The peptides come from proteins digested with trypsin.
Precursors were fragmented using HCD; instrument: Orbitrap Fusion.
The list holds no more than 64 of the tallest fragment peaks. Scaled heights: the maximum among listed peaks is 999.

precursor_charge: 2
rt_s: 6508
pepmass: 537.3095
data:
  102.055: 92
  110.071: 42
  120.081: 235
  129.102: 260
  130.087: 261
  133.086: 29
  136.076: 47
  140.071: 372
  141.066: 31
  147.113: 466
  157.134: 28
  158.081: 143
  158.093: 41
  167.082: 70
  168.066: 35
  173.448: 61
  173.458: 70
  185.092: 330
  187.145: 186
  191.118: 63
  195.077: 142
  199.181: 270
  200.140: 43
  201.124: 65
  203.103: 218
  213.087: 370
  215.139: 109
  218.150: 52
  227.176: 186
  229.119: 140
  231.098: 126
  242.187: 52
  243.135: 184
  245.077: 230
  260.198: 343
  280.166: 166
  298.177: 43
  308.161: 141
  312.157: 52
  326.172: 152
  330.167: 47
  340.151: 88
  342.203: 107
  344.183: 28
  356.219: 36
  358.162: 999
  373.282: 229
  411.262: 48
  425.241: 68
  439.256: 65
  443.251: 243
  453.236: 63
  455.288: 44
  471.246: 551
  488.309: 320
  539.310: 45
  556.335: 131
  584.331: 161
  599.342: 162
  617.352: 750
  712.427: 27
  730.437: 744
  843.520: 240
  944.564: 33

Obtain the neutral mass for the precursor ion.
The m/z less the proton mass (1.00728), all multiplied by 2, is 1072.604 Da.

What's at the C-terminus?
Lysine, K.

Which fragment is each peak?
y1 +K 147.113
y2 +I 260.198
y3 +L 373.282
y4 +D 488.309
y5 +E 617.352
y6 +L 730.437
y7 +L 843.520
y8 +T 944.564
b2 +ET 231.098
b3 +L 344.183
y1-H2O 129.102
y1-NH3 130.087
y2-H2O 242.187
y5-H2O 599.342
y6-H2O 712.427
b2-H2O 213.087
b3-H2O 326.172
b4-H2O 439.256
a1 102.055
a2 203.103
int. TL-CO 187.145
int. LL-CO 199.181
int. DL-CO 201.124
int. TL 215.139
int. LL 227.176
int. DL 229.119
int. LE 243.135
int. ED 245.077
int. LED-H2O 340.151
int. DLI 342.203
int. LLE 356.219
int. LED 358.162
int. LLED 471.246

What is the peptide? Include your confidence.
ETLLEDLIK
ID confidence: 99%

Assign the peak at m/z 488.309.
m/z 488.309 corresponds to y4, i.e. the last 4 residues (DLIK), charge 1+.

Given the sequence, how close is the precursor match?
Theoretical m/z 537.3081; mass error +2.7 ppm.